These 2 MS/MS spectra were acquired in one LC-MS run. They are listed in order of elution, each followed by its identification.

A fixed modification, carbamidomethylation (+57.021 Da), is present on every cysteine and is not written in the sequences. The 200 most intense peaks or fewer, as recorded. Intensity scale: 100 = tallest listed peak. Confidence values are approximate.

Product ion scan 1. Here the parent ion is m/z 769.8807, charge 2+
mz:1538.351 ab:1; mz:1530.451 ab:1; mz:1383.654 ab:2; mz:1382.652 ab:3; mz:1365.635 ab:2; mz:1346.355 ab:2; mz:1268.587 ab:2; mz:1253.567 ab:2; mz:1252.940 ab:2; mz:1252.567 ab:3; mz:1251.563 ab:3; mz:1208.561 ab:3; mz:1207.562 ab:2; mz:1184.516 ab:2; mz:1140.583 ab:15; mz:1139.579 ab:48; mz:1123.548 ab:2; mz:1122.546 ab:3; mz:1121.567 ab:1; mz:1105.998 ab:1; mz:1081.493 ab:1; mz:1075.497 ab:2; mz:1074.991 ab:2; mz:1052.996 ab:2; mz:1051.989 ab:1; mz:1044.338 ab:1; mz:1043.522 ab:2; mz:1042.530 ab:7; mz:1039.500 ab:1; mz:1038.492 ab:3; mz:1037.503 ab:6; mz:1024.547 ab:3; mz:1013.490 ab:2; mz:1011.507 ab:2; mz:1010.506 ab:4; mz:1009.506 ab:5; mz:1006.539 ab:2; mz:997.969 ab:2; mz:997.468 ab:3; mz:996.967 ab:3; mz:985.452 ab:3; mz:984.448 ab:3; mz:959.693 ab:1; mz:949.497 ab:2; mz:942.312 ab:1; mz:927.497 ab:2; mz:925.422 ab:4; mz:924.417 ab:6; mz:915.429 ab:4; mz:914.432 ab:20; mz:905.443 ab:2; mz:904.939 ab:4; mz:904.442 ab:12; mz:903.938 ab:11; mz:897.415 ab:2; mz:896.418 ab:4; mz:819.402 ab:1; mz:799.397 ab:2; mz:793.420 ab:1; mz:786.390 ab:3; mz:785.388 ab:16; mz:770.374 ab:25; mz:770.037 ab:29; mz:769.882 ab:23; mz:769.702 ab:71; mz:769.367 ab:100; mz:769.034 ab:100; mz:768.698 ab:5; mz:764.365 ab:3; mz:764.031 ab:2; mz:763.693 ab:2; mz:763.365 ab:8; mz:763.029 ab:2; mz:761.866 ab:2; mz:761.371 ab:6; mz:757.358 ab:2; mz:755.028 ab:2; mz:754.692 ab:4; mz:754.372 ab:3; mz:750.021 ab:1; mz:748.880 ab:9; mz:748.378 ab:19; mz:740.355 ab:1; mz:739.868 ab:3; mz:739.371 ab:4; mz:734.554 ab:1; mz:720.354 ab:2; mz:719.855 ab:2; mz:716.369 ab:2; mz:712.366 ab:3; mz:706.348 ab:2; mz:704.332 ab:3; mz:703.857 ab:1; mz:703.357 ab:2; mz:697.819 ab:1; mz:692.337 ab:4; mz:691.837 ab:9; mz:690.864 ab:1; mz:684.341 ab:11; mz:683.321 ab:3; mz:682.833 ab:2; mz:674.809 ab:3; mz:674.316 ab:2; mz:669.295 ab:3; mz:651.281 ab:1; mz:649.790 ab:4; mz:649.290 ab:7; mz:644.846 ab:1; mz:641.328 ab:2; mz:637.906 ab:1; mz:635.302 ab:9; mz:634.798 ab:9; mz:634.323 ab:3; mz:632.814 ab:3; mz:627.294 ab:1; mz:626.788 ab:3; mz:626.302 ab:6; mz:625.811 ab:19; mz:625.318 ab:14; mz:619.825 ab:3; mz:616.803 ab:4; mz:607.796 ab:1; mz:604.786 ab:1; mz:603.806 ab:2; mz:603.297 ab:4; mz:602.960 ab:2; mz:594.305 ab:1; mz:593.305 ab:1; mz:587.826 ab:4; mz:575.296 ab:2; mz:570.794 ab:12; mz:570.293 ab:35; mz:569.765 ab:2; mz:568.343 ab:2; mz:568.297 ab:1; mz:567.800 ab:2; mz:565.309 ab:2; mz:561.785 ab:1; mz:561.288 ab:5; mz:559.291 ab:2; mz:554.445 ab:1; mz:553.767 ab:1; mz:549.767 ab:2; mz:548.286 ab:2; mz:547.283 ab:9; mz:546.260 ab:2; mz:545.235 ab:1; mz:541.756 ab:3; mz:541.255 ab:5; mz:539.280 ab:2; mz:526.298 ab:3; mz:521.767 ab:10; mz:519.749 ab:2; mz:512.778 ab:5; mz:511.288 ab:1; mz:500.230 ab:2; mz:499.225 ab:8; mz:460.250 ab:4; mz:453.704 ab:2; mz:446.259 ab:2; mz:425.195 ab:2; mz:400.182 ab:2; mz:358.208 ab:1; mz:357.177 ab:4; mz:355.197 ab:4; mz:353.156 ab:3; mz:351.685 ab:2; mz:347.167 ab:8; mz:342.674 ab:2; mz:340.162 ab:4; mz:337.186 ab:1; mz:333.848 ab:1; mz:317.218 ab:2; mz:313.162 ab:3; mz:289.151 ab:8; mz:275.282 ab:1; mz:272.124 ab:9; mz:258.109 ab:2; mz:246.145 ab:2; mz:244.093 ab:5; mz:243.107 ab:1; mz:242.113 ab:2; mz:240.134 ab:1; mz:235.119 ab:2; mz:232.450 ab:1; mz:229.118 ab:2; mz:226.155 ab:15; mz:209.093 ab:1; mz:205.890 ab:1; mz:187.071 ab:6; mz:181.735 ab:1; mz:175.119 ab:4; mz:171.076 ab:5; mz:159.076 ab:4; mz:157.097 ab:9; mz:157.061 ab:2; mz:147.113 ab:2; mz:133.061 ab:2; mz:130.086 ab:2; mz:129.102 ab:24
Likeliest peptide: [+43.0058]-IDQPKETHSIGRD
Confidence: 99%
Interpreted peaks: 1139.579 [y(10)], 570.293 [y(10)²⁺], 129.102 [a(1)], 769.882 [precursor²⁺], 914.432 [y(8)], 625.811 [y(11)-NH3²⁺], 785.388 [y(7)], 1140.583 [y(10)+i], 226.155 [int PK], 570.794 [y(10)²⁺+i], 684.341 [y(6)], 521.767 [y(9)²⁺], 272.124 [b(2)], 547.283 [y(5)], 157.097 [b(1)], 691.837 [y(12)²⁺], 347.167 [y(3)], 1042.530 [y(9)], 761.371 [precursor-NH3²⁺], 244.093 [int DQ], 561.288 [y(10)-H2O²⁺], 896.418 [y(8)-H2O], 355.197 [int PKE], 460.250 [y(4)], 616.803 [b(11)-NH3²⁺], 692.337 [y(12)²⁺+i], 915.429 [y(8)+i], 786.390 [y(7)+i], 1382.652 [y(12)], 634.323 [y(11)²⁺], 1122.546 [y(10)-NH3], 683.321 [y(12)-NH3²⁺], 754.372 [b(6)], 703.357 [b(12)²⁺], 761.866 [precursor-NH3²⁺+i], 400.182 [b(3)], 897.415 [y(8)-H2O+i], 1365.635 [y(12)-NH3], 548.286 [y(5)+i], 342.674 [y(6)²⁺], 1123.548 [y(10)-NH3+i], 1383.654 [y(12)+i], 682.833 [y(12)-H2O²⁺], 593.305 [int PKETH], 1121.567 [y(10)-H2O], 561.785 [y(10)-H2O²⁺+i], 337.186 [int PKE-H2O], 703.857 [b(12)²⁺+i]

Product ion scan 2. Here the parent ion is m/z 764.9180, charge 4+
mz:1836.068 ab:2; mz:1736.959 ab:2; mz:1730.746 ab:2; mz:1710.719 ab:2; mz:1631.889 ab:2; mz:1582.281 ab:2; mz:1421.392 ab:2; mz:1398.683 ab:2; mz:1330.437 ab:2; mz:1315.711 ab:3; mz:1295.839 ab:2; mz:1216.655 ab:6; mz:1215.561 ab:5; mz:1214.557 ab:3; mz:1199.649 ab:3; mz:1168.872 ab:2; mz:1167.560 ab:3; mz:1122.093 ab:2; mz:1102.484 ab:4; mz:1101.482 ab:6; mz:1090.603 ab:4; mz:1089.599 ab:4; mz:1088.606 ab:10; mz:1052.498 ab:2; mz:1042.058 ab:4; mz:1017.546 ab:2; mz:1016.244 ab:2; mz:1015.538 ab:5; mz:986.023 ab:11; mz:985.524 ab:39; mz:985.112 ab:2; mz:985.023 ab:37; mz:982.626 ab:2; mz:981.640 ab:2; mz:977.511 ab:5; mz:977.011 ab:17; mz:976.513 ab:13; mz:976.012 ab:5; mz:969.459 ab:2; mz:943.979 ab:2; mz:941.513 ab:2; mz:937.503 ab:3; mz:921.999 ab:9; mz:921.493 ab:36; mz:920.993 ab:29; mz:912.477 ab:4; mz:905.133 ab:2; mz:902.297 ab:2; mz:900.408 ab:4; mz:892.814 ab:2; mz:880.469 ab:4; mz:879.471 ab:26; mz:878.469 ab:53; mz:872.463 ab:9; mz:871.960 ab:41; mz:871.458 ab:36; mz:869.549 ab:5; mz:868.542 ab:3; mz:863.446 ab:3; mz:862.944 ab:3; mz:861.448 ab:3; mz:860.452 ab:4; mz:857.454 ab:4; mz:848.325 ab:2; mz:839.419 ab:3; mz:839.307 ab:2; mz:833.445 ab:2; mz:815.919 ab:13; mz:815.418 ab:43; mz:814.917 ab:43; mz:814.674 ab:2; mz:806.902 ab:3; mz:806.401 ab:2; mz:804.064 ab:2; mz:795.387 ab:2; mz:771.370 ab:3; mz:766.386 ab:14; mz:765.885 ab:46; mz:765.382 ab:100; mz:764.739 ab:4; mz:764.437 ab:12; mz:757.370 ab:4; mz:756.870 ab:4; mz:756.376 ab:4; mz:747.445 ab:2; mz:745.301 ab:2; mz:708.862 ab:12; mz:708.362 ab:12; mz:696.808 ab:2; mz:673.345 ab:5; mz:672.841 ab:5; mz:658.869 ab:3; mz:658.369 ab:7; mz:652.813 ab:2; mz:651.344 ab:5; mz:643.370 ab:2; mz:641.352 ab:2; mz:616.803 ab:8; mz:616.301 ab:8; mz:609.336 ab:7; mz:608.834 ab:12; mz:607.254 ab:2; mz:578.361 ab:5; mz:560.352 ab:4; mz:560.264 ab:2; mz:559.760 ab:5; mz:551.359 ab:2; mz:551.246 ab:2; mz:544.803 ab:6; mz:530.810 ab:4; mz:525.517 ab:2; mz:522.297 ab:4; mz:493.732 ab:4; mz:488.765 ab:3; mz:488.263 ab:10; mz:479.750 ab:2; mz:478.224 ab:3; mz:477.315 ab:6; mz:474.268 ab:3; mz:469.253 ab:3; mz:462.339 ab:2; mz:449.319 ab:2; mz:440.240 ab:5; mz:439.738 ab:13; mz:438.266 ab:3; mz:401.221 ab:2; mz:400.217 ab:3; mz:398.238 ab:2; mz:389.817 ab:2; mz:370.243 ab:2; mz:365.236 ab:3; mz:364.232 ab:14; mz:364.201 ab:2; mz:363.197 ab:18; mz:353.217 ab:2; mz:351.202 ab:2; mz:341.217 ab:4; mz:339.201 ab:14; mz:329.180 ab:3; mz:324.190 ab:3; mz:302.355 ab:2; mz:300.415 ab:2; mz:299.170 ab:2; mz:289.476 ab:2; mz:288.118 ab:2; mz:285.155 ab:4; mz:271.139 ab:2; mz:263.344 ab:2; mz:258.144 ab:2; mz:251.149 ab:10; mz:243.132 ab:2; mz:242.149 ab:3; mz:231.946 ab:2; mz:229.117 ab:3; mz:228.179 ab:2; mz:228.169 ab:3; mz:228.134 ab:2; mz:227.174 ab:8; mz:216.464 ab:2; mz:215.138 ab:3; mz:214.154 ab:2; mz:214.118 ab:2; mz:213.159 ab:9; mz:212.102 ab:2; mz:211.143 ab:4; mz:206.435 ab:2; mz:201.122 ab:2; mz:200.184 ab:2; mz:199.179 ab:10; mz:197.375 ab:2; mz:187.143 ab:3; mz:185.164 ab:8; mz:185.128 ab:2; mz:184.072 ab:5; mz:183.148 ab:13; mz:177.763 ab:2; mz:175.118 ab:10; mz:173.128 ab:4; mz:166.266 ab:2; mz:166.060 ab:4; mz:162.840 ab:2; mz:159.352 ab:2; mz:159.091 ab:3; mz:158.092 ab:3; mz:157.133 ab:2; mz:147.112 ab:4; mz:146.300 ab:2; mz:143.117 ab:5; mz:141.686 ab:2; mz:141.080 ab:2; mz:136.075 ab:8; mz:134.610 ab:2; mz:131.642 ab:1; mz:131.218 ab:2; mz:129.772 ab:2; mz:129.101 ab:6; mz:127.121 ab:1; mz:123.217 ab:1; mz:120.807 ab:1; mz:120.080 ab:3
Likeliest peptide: IHLLTGENPLQVLVNAIINSGPREDSTR
Confidence: 99%
Interpreted peaks: 878.469 [b(8)], 815.418 [y(15)²⁺+i], 814.917 [y(15)²⁺], 871.960 [y(16)²⁺+i], 985.524 [y(18)²⁺+i], 985.023 [y(18)²⁺], 871.458 [y(16)²⁺], 921.493 [y(17)²⁺+i], 920.993 [y(17)²⁺], 879.471 [b(8)+i], 363.197 [y(3)], 977.011 [y(18)-NH3²⁺+i], 339.201 [int PLQ], 364.232 [b(3)], 815.919 [y(15)²⁺+2i], 976.513 [y(18)-NH3²⁺], 439.738 [b(8)²⁺], 183.148 [int PL-CO], 708.362 [y(13)²⁺], 608.834 [b(11)²⁺], 708.862 [y(13)²⁺+i], 986.023 [y(18)²⁺+2i], 199.179 [int LL-CO], 251.149 [b(2)], 175.118 [y(1)], 1088.606 [b(10)], 488.263 [b(9)²⁺], 872.463 [y(16)²⁺+2i], 921.999 [y(17)²⁺+2i], 213.159 [int VL], 185.164 [int VL-CO], 616.803 [y(11)²⁺+i], 227.174 [int LL], 616.301 [y(11)²⁺], 658.369 [b(12)²⁺], 609.336 [b(11)²⁺+i], 477.315 [b(4)], 1101.482 [y(10)-NH3], 1216.655 [b(11)], 544.803 [b(10)²⁺], 440.240 [b(8)²⁺+i], 673.345 [y(12)²⁺+i], 672.841 [y(12)²⁺], 977.511 [y(18)-NH3²⁺+2i], 976.012 [y(18)-H2O²⁺], 578.361 [b(5)], 559.760 [y(10)²⁺], 493.732 [y(9)-H2O²⁺], 912.477 [y(17)-NH3²⁺], 756.870 [y(14)-NH3²⁺], 880.469 [b(8)+2i], 285.155 [int VNA], 1102.484 [y(10)-NH3+i], 757.370 [y(14)-NH3²⁺+i], 341.217 [int LQV], 211.143 [int PL], 756.376 [y(14)-H2O²⁺], 900.408 [y(8)-NH3], 560.352 [b(5)-H2O], 860.452 [b(8)-H2O], 215.138 [int LT], 861.448 [b(8)-H2O+i], 365.236 [b(3)+i], 862.944 [y(16)-NH3²⁺], 438.266 [int PLQV], 488.765 [b(9)²⁺+i], 658.869 [b(12)²⁺+i], 242.149 [int LQ], 158.092 [y(1)-NH3], 863.446 [y(16)-NH3²⁺+i], 187.143 [int LT-CO], 806.902 [y(15)-NH3²⁺+i], 478.224 [y(4)], 214.118 [int VN], 214.154 [int LQ-CO], 479.750 [b(9)-NH3²⁺], 806.401 [y(15)-NH3²⁺], 551.246 [y(10)-NH3²⁺], 1398.683 [y(13)-NH3], 560.264 [y(10)²⁺+i], 200.184 [int LL-CO+i], 228.179 [int LL+i], 157.133 [int AI-CO], 299.170 [int NAI], 288.118 [int TGE], 449.319 [a(4)], 185.128 [int AI], 364.201 [y(3)+i], 212.102 [int NP], 228.134 [int QV], 398.238 [int LVNA]

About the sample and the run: Species of origin: Homo sapiens. Conditions of this sample: clinical group: histologically normal; time: fetal; material: testis; extract: basic reversed-phase peptide fractionation; method: basic reversed-phase fractionation, LTQ Orbitrap Elite; fraction: 07. Fragmented using HCD.